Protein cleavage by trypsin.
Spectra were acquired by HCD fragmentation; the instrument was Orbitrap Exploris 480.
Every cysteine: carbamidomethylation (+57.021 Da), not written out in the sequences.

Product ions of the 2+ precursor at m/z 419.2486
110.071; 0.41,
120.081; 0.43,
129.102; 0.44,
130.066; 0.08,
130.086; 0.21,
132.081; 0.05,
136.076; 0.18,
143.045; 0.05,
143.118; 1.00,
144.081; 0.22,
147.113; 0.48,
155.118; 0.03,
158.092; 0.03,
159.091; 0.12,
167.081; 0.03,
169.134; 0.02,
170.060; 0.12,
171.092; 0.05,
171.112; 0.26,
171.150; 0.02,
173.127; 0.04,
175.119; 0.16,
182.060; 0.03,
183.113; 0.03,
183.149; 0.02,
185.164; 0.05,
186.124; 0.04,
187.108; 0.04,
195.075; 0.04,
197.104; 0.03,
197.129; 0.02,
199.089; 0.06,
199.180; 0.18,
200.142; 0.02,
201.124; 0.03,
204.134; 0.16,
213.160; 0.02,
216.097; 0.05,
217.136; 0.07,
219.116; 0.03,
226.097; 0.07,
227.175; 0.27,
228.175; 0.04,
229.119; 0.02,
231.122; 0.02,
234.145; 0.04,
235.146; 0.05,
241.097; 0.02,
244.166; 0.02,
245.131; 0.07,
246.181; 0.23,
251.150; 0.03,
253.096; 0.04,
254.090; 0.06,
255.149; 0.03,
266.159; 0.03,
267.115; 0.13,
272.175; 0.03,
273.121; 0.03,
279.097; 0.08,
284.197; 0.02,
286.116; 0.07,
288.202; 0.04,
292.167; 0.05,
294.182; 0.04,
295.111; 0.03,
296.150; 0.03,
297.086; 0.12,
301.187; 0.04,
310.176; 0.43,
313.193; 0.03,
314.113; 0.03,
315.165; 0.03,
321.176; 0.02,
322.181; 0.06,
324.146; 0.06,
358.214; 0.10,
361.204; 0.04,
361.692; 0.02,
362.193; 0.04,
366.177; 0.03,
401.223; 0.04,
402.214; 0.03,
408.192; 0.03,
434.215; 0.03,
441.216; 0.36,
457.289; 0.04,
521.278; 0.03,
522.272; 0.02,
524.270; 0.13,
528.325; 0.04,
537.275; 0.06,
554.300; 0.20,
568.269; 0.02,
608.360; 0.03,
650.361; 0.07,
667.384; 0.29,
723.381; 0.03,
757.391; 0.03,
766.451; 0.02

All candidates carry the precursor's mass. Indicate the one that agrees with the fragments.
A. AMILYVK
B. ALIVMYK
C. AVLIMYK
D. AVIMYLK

(C)
Count the b and y ions that match: 3 for A, 5 for B, 9 for C and 6 for D.

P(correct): 99%
Peak labels: 143.12 (a2), 147.11 (y1), 129.10 (y1-H2O), 310.18 (y2), 441.22 (y3), 667.38 (y5), 171.11 (b2), 130.09 (y1-NH3), 554.30 (y4), 136.08 (imm(Y)), 358.21 (LIM internal), 650.36 (y5-NH3), 537.28 (y4-NH3), 292.17 (y2-H2O), 528.33 (b5), 408.19 (IMY internal), 521.28 (LIMY internal), 766.45 (y6), 284.20 (b3)